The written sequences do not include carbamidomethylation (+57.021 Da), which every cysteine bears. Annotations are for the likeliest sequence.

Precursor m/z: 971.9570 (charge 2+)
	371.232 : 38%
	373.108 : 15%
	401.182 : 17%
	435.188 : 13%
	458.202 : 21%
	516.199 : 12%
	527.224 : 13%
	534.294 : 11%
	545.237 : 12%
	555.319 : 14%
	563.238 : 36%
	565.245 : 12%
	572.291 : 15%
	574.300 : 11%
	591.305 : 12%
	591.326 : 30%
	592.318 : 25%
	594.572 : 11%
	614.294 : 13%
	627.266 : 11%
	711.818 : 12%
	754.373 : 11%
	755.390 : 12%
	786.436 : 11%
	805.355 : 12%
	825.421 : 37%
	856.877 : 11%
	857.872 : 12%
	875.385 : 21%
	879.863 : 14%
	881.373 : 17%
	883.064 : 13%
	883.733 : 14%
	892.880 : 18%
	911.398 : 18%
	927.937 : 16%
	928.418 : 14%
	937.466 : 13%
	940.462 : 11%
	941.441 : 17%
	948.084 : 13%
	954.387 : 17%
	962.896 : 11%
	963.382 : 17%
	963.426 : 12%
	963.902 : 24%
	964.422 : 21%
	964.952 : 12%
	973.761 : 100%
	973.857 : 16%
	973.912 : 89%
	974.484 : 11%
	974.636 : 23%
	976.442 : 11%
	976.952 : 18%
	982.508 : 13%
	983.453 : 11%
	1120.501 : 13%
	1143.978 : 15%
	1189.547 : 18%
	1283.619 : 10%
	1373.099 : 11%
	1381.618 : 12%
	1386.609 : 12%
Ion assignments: y3 +PVR at 371.232, y4 +Y at 534.294, y5 +G at 591.326, y6 +Y at 754.373, y7 +A at 825.421, y13 at 1283.619, b6 at 563.238, b10 at 875.385, b14 at 1189.547, y5-NH3 at 574.300, b4-H2O at 401.182, b5-H2O at 458.202, b6-H2O at 545.237
Candidates:
  LGM(ox)TGSPSGASGVAYGYPVR, 90%
Mods: oxidation on M3
Theoretical neutral mass: 1941.9255 Da
Precursor error: -13.4 ppm
Cleavages seen: 8 of 19

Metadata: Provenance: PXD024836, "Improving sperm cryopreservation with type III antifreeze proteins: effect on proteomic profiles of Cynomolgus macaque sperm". Conditions of this sample: organism: Macaca fascicularis; material: sperm. Enzyme: trypsin. Spectra were acquired on timsTOF Pro.